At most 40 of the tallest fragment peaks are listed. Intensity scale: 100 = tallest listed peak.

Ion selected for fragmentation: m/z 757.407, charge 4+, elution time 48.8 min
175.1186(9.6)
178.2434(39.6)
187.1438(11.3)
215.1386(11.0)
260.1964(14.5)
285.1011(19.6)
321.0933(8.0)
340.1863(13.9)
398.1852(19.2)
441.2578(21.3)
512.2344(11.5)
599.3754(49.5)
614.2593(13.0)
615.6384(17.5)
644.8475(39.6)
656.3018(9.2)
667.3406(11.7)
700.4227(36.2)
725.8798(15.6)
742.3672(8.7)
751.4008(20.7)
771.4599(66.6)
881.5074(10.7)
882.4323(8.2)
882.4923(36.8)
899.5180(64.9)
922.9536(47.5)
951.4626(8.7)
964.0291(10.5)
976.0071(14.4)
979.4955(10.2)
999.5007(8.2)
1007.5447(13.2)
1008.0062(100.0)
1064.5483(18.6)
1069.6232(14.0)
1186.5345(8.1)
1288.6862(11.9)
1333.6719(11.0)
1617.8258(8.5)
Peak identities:
ion	m/z
y2 +LK	260.1964
y5 +PLE	599.3754
y6 +T	700.4227
y7 +A	771.4599
y8 +Q	899.5180
y10 +GI	1069.6232
b2 +M[Oxidation]H	285.1011
b3 +I	398.1852
b5 +TD	614.2593
b11	1333.6719
b11++	667.3406
b16++	922.9536
b16+++	615.6384
b17++ +L	979.4955
b18++ +G	1008.0062
b19++ +I	1064.5483
y8-H2O	881.5074
y8-NH3	882.4923
y8-H2O++	441.2578
y18-NH3++	964.0291
b18-NH3++	999.5007
int IT-CO	187.1438
int IT	215.1386
int PLE	340.1863
int PGLED	512.2344
Peptide call: M[Oxidation]HITDMKLPHLPGLEDLGIQATPLELK - probable, 90%
Chemical formula: C135H224N34O40S2; Share of listed intensity explained: 74%; Backbone bonds with an ion: 12 of 26; Protein: NADH dehydrogenase [ubiquinone] 1 alpha subcomplex subunit 9, mitochondrial (NDUFA9, Q16795); Protein positions: 322-348; Species: Homo sapiens; Order not shown by the fragments: M1-H2, T4-D5, M6-L11, P12-D16, P23-E25, L26-K27

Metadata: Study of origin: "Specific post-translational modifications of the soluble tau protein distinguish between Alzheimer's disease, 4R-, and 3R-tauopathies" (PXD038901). The analysed material came from Homo sapiens. The study asks whether post-translational modifications of soluble and aggregated tau distinguish Alzheimer's disease, 4R-tauopathies and 3R-tauopathies. Post mortem cortex from Alzheimer's disease, corticobasal degeneration, Pick's disease, frontotemporal lobar degeneration and non-demented control donors was split into sarkosyl-soluble and sarkosyl-insoluble fractions. These were analysed by untargeted and targeted LC-MS/MS. The sample: material: post mortem brain cortex. Digestion enzyme: trypsin. Setup: Orbitrap Fusion Lumos, HCD.